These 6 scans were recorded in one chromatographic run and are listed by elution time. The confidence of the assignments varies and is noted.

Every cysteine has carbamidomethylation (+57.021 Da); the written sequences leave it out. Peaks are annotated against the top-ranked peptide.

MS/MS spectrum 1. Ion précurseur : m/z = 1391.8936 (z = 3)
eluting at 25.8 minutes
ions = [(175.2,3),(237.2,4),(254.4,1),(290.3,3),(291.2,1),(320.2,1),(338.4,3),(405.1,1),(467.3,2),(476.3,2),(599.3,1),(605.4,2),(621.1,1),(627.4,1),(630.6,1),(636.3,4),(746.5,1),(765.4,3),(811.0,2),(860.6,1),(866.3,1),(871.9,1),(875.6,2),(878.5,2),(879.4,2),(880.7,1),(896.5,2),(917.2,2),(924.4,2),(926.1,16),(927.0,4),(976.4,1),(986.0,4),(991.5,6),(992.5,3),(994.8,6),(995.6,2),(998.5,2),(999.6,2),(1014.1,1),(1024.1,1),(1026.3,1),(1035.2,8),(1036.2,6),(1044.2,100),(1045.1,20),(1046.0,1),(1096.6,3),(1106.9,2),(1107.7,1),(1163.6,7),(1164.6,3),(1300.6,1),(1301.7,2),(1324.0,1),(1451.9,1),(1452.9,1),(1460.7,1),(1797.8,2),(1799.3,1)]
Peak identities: 924.4: y8+, 1035.2: b20-H2O++, 1044.2: b20++ or y19++
Rank 1: NSHVGSDGSEGFHSEEDTDVDYEDDPLGDSGYASQPCAK
Confidence: toss-up

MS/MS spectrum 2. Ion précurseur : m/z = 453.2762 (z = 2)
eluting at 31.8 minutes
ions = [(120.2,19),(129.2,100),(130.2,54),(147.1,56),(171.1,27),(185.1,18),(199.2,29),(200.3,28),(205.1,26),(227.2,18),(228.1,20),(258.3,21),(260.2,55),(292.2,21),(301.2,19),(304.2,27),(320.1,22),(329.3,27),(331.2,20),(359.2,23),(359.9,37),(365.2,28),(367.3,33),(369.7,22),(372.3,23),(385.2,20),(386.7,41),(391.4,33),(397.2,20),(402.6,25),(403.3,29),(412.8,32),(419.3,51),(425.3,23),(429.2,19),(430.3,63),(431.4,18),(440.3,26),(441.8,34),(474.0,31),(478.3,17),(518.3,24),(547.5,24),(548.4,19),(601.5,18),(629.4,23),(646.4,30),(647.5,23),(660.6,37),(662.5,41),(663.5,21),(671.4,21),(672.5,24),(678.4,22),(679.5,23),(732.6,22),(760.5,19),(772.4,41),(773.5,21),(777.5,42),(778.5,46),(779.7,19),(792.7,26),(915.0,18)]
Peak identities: 147.1: y1+ +K, 260.2: y2+ +L, 391.4: y3+ +M, 547.5: y4+ +R, 678.4: y5+ +M, 777.5: y6+ +V, 228.1: b2+ +KV, 359.2: b3+ +M, 646.4: b5+ +RM, 129.2: y1-H2O+, 760.5: y6-NH3+, 629.4: b5-NH3+, 331.2: a3+
Rank 1: KVMRMLK
Confidence: near certain

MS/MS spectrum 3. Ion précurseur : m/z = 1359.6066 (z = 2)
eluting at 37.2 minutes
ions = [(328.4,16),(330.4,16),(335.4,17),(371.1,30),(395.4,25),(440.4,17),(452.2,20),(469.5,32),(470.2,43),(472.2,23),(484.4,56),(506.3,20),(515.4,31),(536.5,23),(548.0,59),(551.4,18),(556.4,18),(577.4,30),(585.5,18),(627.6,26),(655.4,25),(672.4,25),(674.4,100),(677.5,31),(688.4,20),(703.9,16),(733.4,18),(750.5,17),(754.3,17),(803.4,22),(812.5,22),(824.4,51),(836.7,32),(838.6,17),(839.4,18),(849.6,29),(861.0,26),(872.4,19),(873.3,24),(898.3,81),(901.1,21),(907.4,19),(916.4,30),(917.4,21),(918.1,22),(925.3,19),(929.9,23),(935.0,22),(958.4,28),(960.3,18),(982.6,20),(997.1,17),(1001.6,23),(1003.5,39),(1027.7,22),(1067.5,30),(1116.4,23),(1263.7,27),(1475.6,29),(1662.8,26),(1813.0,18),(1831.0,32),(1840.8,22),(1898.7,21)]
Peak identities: 506.3: y4+, 577.4: y5+ +A, 674.4: y6+ +P, 916.4: y10+, 1003.5: y11+ +S, 1263.7: y13+ +EM, 958.4: y20++, 803.4: b8+, 484.4: b5-H2O+, 872.4: b9-H2O+, 917.4: y10+ iso1
Rank 1: LSEDGTTVSPAADNPEMSGGGAPAEETK
Confidence: very likely

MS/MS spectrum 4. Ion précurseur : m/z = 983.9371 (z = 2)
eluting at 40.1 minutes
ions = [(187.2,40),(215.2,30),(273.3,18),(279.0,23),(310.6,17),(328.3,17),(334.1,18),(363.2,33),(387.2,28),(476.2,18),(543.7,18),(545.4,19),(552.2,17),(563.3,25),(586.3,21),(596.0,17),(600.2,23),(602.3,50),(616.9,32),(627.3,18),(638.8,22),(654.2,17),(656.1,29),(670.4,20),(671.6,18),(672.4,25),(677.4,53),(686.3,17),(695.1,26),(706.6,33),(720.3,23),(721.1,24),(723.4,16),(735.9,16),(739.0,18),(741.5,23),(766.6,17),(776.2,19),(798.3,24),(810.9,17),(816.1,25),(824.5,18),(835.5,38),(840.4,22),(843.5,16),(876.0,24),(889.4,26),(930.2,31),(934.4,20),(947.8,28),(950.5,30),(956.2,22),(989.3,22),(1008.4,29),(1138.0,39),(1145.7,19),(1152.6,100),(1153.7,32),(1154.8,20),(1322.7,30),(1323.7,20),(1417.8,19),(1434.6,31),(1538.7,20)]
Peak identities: 363.2: y3+ +STR, 476.2: y4+ +I, 706.6: y6+ +ET, 835.5: y7+ +E, 950.5: y8+ +D, 1152.6: y10+ +SD, 1322.7: y12+ +GL, 1538.7: y14+ +SE, 627.3: b6-H2O+, 215.2: a2+, 1153.7: y10+ iso1, 1323.7: y12+ iso1
Rank 1: ELGESEGLSDDEETISTR
Confidence: very likely

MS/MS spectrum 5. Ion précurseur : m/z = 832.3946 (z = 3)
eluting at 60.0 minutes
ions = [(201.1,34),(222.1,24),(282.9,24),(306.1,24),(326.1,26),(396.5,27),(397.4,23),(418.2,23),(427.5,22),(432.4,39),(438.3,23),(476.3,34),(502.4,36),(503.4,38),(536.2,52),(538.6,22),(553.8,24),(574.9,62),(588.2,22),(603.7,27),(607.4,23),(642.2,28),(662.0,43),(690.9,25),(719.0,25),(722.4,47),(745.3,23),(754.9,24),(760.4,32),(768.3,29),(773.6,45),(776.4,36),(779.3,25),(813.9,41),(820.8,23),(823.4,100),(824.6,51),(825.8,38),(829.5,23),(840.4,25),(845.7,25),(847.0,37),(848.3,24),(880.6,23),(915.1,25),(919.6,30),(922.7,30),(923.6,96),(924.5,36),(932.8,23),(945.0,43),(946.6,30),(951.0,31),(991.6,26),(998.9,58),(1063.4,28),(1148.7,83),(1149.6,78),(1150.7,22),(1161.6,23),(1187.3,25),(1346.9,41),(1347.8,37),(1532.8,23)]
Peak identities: 536.2: y5+, 722.4: y6+ +W, 823.4: y7+ +T, 922.7: y8+ +V, 1148.7: y10+ +PE, 1346.9: y12+ +PT, 1532.8: y14+ +GE
Rank 1: VLTVACAFTGEPTPEVTWSCGGR
Confidence: very likely

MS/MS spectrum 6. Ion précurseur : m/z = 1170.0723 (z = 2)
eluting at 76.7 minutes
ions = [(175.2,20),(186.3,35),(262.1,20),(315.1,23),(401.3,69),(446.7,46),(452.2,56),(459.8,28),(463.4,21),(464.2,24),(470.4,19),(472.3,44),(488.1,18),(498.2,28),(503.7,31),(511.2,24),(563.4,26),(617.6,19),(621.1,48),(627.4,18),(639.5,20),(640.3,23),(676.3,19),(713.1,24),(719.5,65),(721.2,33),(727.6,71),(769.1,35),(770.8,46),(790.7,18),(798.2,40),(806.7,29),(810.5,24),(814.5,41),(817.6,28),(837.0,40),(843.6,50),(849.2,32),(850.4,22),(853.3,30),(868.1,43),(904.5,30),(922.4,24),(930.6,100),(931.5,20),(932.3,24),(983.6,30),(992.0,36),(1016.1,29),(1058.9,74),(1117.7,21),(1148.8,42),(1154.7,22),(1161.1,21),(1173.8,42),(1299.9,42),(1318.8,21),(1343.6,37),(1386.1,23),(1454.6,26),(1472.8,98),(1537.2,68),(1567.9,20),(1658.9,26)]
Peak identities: 175.2: y1+ +R, 503.7: y5+, 817.6: y9+, 930.6: y10+ +L, 1058.9: y11+ +Q, 1318.8: y13+ +M(ox)L, 1537.2: y15+ +SM, 769.1: y15++, 617.6: b5+, 853.3: y17-H2O++, 470.4: b4-H2O+, 1161.1: precursor-H2O++, 931.5: y10+ iso1
Rank 1: EATWESVSMM(ox)LQLGGTVIGSAR
Confidence: likely
Alternative assignments: EATWESVSM(ox)MLQLGGTVIGSAR (long shot)
Positional isomers that this scan does not fully resolve.

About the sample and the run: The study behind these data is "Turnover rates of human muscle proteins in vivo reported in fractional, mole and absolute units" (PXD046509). Species sampled: Homo sapiens. Experimental condition: material: vastus lateralis muscle; clinical group: healthy, physically active; treatment: daily deuterium oxide (D2O) intake; time: day 8 of D2O intake. The digestion used trypsin. Mass spectrometer Q Exactive HF, fragmentation HCD. Fragments were measured at unit resolution, so match them within 0.5 m/z.